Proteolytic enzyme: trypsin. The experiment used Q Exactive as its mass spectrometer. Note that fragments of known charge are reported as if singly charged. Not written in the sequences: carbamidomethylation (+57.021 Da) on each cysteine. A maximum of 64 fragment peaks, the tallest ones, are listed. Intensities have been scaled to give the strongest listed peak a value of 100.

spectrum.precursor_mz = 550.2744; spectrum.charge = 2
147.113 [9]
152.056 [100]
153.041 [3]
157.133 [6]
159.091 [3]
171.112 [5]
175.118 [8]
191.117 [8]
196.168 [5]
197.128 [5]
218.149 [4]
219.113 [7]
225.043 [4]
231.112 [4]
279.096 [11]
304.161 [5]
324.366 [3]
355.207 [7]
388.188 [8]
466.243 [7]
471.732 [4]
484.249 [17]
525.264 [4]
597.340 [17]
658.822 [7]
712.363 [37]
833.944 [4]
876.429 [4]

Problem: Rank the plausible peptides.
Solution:
#1 [Gln->pyro-Glu]-QLYDIEHAK (firm)

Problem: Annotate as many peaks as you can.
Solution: 147.113 -> y1, 197.128 -> a2, 218.149 -> y2, 355.207 -> y3, 388.188 -> b3, 466.243 -> y4-H2O, 484.249 -> y4, 597.340 -> y5, 712.363 -> y6

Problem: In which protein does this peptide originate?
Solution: MICOS complex subunit MIC60-2 (immt-2, Q9XXN2), residues 407 to 415.

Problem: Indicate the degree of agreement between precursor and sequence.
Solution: The m/z should be 550.2746 in theory, so the error is -0.3 ppm.

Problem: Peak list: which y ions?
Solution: y1, y2, y3, y4, y5 and y6.

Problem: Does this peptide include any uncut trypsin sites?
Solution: None.